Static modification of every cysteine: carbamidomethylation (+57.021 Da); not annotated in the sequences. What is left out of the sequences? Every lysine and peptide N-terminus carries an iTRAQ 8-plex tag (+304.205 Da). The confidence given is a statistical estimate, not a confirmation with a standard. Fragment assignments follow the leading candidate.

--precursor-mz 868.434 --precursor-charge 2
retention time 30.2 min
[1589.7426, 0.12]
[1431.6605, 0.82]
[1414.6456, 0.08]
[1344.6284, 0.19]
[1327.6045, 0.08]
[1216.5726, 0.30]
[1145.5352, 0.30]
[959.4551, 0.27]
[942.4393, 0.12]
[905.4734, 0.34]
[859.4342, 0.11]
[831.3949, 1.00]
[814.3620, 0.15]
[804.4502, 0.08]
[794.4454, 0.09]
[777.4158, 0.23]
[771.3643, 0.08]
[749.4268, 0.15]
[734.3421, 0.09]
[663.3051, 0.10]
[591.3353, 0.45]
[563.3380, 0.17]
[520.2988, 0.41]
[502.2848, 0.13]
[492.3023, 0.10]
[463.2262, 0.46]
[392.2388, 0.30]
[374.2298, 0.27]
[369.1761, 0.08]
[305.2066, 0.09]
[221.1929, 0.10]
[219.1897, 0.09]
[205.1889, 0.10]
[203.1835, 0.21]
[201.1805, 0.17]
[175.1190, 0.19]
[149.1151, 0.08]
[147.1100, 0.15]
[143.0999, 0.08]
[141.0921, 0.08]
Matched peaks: 831.3949 -> y9+, 463.2262 -> y5+, 591.3353 -> b3+, 520.2988 -> b2+, 905.4734 -> b5+, 1145.5352 -> y11+, 392.2388 -> b1+, 1216.5726 -> y12+, 959.4551 -> y10+, 777.4158 -> b4+, 175.1190 -> y1+, 1344.6284 -> y13+, 563.3380 -> a3+, 814.3620 -> y9-NH3+, 749.4268 -> a4+, 502.2848 -> b2-H2O+, 942.4393 -> y10-NH3+, 859.4342 -> prec-H2O++, 663.3051 -> y7+, 492.3023 -> a2+, 734.3421 -> y8+, 1327.6045 -> y13-NH3+, 369.1761 -> int. PAAE
Suggested sequence: SQAWQPAAEGSGSR
Certainty: confident
Explained intensity: 68%
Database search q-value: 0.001
Measured neutral mass: 1734.853 Da
Stretches of unproven order: A8-E9, G10-S13

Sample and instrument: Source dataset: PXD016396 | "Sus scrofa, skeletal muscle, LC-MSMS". The sample was sourced from Sus scrofa domesticus. Recorded for this sample: run type: fraction series; strain: Duroc x Landrace x Large White crossbred; material: longissimus dorsi skeletal muscle; multiplexed diets: control (1.31% lysine), lysine deficiency (0.83% lysine), lysine rescue, pooled reference; fraction: 12. The enzyme used for digestion was trypsin. Fragmentation: HCD; instrument: Orbitrap Fusion.